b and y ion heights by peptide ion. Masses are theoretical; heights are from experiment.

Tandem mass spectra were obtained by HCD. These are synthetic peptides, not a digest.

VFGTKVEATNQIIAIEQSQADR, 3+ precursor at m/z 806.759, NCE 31
175.119: 330 "y1"
247.144: 300 "b2"
290.146: 110 "y2"
304.166: 30 "b3"
361.183: 170 "y3"
405.213: 40 "b4"
473.733: 30 "y8(2+)"
489.242: 110 "y4"
524.277: 140 "b10(2+)"
565.794: 30 "y10(2+)"
576.274: 380 "y5"
588.306: 790 "b11(2+)"
622.336: 90 "y11(2+)"
632.377: 100 "b6"
644.848: 230 "b12(2+)"
701.390: 50 "b13(2+)"
704.332: 440 "y6"
736.909: 30 "b14(2+)"
761.419: 100 "b7"
832.456: 90 "b8"
833.375: 760 "y7"
933.504: 160 "b9"
946.459: 630 "y8"
1007.532: 20 "y18(2+)"
1017.496: 1000 "y9"
1029.547: 50 "b19(2+)"
1047.547: 100 "b10"
1086.566: 20 "y20(2+)"
1130.580: 800 "y10"
1175.605: 280 "b11"
1243.664: 120 "y11"
1288.690: 70 "b12"
1472.811: 40 "b14"

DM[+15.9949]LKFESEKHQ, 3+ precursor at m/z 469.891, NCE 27
147.076: 370 "y1"
206.619: 30 "y3(2+)"
263.070: 290 "b2"
271.140: 30 "y4(2+)"
284.135: 120 "y2"
314.656: 320 "y5(2+)"
376.154: 80 "b3"
379.177: 40 "y6(2+)"
390.683: 70 "b6(2+)"
412.230: 120 "y3"
434.199: 20 "b7(2+)"
452.712: 150 "y7(2+)"
504.249: 40 "b4"
516.759: 280 "y8(2+)"
541.273: 80 "y4"
573.301: 1000 "y9(2+)"
628.305: 270 "y5"
631.298: 250 "b10(2+)"
646.819: 100 "y10(2+)"
651.317: 60 "b5"
757.348: 70 "y6"
780.360: 90 "b6"
904.416: 90 "y7"
996.434: 30 "b8"
1124.529: 40 "b9"

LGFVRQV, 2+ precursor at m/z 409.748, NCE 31
118.086: 40 "y1"
171.113: 70 "b2"
318.181: 40 "b3"
402.246: 160 "y3"
501.314: 210 "y4"
573.351: 30 "b5"
648.383: 270 "y5"
705.404: 1000 "y6"

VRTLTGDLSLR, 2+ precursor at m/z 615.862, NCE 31
175.119: 350 "y1"
256.177: 110 "b2"
288.203: 30 "y2"
357.224: 40 "b3"
375.235: 30 "y3"
470.309: 20 "b4"
488.319: 930 "y4"
566.328: 50 "y10(2+)"
660.367: 130 "y6"
743.405: 1000 "b7"
761.415: 190 "y7"
856.489: 60 "b8"
874.499: 100 "y8"
943.521: 140 "b9"
975.547: 410 "y9"
1056.605: 180 "b10"

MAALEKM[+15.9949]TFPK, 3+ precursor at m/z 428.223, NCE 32
147.113: 220 "y1"
203.085: 240 "b2"
244.166: 1000 "y2"
274.122: 100 "b3"
384.210: 70 "y6(2+)"
387.206: 20 "b4"
391.234: 140 "y3"
448.731: 60 "y7(2+)"
492.282: 100 "y4"
505.273: 230 "y8(2+)"
540.792: 230 "y9(2+)"
576.310: 310 "y10(2+)"
639.317: 120 "y5"
767.412: 160 "y6"
896.455: 160 "y7"
1009.539: 50 "y8"

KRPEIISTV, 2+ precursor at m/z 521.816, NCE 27
118.086: 150 "y1"
219.134: 590 "y2"
285.203: 90 "b2"
306.166: 250 "y3"
312.695: 30 "b5(2+)"
369.237: 170 "b6(2+)"
412.753: 170 "b7(2+)"
419.250: 40 "y4"
463.277: 540 "b8(2+)"
511.299: 70 "b4"
532.334: 30 "y5"
624.383: 320 "b5"
737.467: 1000 "b6"
758.429: 70 "y7"
824.499: 600 "b7"
914.531: 20 "y8"
925.547: 210 "b8"

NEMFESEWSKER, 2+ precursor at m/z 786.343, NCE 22
175.119: 200 "y1"
244.093: 650 "b2"
304.162: 120 "y2"
375.133: 570 "b3"
432.257: 70 "y3"
519.289: 200 "y4"
522.202: 160 "b4"
599.280: 170 "y9(2+)"
651.244: 190 "b5"
664.801: 1000 "y10(2+)"
705.368: 280 "y5"
729.322: 220 "y11(2+)"
834.410: 160 "y6"
867.319: 60 "b7"
921.442: 550 "y7"
1050.485: 500 "y8"
1140.430: 40 "b9"
1197.553: 560 "y9"
1328.594: 340 "y10"
1397.568: 90 "b11"

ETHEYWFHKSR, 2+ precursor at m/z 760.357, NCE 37
175.119: 230 "y1"
262.151: 240 "y2"
368.156: 410 "b3"
390.246: 260 "y3"
497.199: 230 "b4"
527.305: 410 "y4"
576.783: 40 "y8(2+)"
645.312: 170 "y9(2+)"
660.262: 100 "b5"
674.373: 550 "y5"
695.836: 40 "y10(2+)"
846.342: 30 "b6"
860.453: 710 "y6"
993.410: 30 "b7"
1023.516: 1000 "y7"
1152.558: 740 "y8"
1289.617: 80 "y9"